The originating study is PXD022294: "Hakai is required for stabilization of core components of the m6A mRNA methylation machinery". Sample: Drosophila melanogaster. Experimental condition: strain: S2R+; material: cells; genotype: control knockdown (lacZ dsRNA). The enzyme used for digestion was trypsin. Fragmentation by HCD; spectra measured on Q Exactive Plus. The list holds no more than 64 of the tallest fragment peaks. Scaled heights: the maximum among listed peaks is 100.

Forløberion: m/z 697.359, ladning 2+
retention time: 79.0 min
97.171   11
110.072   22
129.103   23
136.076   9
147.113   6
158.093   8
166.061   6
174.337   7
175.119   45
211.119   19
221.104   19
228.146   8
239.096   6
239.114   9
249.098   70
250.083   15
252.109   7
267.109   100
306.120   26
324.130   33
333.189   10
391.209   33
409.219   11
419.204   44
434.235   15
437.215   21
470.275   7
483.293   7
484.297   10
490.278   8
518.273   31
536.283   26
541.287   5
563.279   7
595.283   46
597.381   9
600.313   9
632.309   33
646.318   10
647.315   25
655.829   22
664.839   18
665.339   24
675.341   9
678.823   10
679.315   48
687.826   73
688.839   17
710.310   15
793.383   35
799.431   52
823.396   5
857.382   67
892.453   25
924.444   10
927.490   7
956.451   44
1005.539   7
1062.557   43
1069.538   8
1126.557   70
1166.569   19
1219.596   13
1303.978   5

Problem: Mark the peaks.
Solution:
* 175.119 = y1 +R
* 595.283 = y4 +QYE
* 710.310 = y5 +D
* 823.396 = y6 +I
* 924.444 = y7 +T
* 1166.569 = y9 +LE
* 228.146 = b2 +AR
* 470.275 = b4 +LE
* 799.431 = b7 +TID
* 927.490 = b8 +Q
* 1219.596 = b10 +YE
* 158.093 = y1-NH3
* 211.119 = b2-NH3
* 391.209 = b7-H2O 2+
* 688.839 = prec-NH3 2+
* 136.076 = imm(Y)

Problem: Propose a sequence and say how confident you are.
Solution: ARLETIDQYER
Probability: 99%
Other candidates: -
Probable co-eluting peptide: EHGLVFM[Oxidation]ETSAR (2+), giving b2 267.109, b3 324.130, y3 333.189, y4 434.235, b4 437.215, b5 536.283, y5 563.279, y7 857.382, y8 956.451, y9 1069.538, y10 1126.557